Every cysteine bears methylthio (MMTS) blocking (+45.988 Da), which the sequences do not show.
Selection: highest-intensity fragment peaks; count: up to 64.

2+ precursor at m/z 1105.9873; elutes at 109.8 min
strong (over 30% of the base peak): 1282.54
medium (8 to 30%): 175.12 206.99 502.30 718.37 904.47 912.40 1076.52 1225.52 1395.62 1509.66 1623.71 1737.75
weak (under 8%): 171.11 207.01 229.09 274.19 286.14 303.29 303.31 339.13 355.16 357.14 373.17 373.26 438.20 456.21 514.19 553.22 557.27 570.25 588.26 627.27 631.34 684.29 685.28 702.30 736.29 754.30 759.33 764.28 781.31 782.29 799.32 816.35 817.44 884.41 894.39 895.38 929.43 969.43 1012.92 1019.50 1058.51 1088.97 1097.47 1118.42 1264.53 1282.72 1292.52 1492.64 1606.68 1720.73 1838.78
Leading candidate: VADSTNNNLGCGDSVSEEVVR 99%
Modified residues: only the fixed ones; Formula: C86H143N27O37S2; Calculated mass: 2209.9580 Da; Precursor mass error: +0.9 ppm; Explained intensity: 86%; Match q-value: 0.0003; Precursor neutral mass: 2209.960 Da
Peaks accounted for:
171.11 b2
175.12 y1
229.09 int NN
274.19 y2
286.14 b3
355.16 b4-H2O
373.17 b4
373.26 y3
456.21 b5-H2O
502.30 y4
570.25 b6-H2O
588.26 b6
631.34 y5
684.29 b7-H2O
685.28 b7-NH3
702.30 b7
718.37 y6
799.32 b8-NH3
816.35 b8
817.44 y7
904.47 y8
912.40 b9-NH3
929.43 b9
969.43 b10-NH3
1019.50 y9
1058.51 y10-H2O
1076.52 y10
1097.47 precursor-NH3^2
1118.42 b11-NH3
1225.52 y11
1264.53 y12-H2O
1282.54 y12
1395.62 y13
1492.64 y14-NH3
1509.66 y14
1606.68 y15-NH3
1623.71 y15
1720.73 y16-NH3
1737.75 y16
1838.78 y17

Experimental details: Species of origin: Mus musculus. Recorded for this sample: strain: TSGFP trophoblast stem cell line; material: trophoblast stem cells; genotype: Tbl1x-3xFlag overexpression; treatment: PD0325901; dose: 3 µM; extract: anti-FLAG co-immunoprecipitation of nuclear extract, on-bead digest; method: Q Exactive HF. Cleavage enzyme: trypsin. Fragmentation = HCD.